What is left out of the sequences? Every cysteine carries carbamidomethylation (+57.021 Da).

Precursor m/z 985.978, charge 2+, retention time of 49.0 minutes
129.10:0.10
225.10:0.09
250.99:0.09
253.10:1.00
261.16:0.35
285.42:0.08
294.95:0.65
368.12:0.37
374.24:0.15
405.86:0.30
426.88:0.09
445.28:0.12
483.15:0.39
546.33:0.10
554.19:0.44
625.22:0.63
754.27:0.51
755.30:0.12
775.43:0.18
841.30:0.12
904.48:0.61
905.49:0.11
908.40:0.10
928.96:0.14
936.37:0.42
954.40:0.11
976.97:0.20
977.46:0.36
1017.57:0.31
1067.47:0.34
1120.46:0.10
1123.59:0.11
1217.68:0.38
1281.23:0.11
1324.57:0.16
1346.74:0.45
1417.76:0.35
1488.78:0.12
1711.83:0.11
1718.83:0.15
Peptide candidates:
- DHDDAAESLIEQTTALNK [99%]
PTMs: none
Elemental formula: C81H131N23O34
Protein's organism: Homo sapiens
Measured neutral mass: 1969.941 Da
Interpreted peaks: y1-H2O (129.10), a2 (225.10), b2 (253.10), y2 (261.16), b3 (368.12), y3 (374.24), y4 (445.28), b4 (483.15), y5 (546.33), b5 (554.19), b6 (625.22), b7 (754.27), y7 (775.43), b8 (841.30), y8 (904.48), b9-H2O (936.37), b9 (954.40), precursor-H2O++ (976.97), precursor-NH3++ (977.46), y9 (1017.57), b10 (1067.47), y11 (1217.68), b12 (1324.57), y12 (1346.74), y13 (1417.76), y14 (1488.78), y16 (1718.83)

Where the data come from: Sample: Homo sapiens. The sample was digested using trypsin. Acquired with HCD fragmentation.